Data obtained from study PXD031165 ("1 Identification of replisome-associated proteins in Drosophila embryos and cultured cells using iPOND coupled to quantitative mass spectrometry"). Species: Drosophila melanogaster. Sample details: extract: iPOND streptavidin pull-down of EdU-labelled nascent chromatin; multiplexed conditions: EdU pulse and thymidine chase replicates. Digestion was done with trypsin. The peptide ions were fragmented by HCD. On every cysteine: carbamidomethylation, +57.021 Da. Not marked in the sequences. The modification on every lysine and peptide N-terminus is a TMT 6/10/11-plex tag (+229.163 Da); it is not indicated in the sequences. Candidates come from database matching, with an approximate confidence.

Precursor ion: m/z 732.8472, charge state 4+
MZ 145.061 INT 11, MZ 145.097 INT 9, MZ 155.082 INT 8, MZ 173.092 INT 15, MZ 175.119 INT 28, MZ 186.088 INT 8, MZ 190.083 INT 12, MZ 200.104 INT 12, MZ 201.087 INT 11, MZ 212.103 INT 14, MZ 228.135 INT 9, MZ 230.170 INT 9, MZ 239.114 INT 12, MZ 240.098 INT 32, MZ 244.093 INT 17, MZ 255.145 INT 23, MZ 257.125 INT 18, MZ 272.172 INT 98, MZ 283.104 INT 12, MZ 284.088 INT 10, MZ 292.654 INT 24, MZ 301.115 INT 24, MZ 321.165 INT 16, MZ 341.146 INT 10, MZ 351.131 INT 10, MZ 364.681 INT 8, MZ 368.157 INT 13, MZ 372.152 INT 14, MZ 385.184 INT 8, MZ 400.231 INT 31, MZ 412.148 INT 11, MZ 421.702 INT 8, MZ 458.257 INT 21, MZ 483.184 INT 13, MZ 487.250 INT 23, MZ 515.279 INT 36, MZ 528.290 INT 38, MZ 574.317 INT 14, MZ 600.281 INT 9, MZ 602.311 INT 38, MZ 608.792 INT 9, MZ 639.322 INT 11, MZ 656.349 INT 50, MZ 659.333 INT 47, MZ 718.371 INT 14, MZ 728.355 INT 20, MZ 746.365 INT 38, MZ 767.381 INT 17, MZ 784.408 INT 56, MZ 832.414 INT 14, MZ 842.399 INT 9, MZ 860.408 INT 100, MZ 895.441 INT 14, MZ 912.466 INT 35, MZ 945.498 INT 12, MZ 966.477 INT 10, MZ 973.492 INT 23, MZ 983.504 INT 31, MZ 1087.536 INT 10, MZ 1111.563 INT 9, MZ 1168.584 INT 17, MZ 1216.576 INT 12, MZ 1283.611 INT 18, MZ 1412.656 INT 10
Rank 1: GGGGGSGSNLNEQTAEDGQAQQQQQPR
Confidence: firm
Molecular formula: C112[13C]4H187N40[15N]O48; Precursor mass error: +1.4 ppm; Explained intensity: 80%; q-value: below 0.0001; Stretches of unproven order: G1-G4, Q13-A15
Marked peaks: {"int. GS": 145.061, "int. TA-CO": 145.097, "int. TA-H2O": 155.082, "int. TA": 173.092, "y1": 175.119, "int. GQ": 186.088, "int. QA": 200.104, "int. AE": 201.087, "int. NL": 228.135, "intact tag": 230.170, "int. NE": 244.093, "y2-NH3": 255.145, "int. QQ": 257.125, "y2": 272.172, "int. DGQ": 301.115, "int. NEQ": 372.152, "int. QQQ": 385.184, "y3": 400.231, "b4": 458.257, "b5": 515.279, "y4": 528.290, "a6": 574.317, "b6": 602.311, "y5-NH3": 639.322, "y5": 656.349, "b7": 659.333, "a8": 718.371, "b8": 746.365, "y6-NH3": 767.381, "y6": 784.408, "a9": 832.414, "b9-H2O": 842.399, "b9": 860.408, "y7-NH3": 895.441, "y7": 912.466, "a10": 945.498, "y8-NH3": 966.477, "b10": 973.492, "y8": 983.504, "b11": 1087.536, "y9": 1111.563, "y10": 1168.584, "b12": 1216.576, "y11": 1283.611, "y12": 1412.656}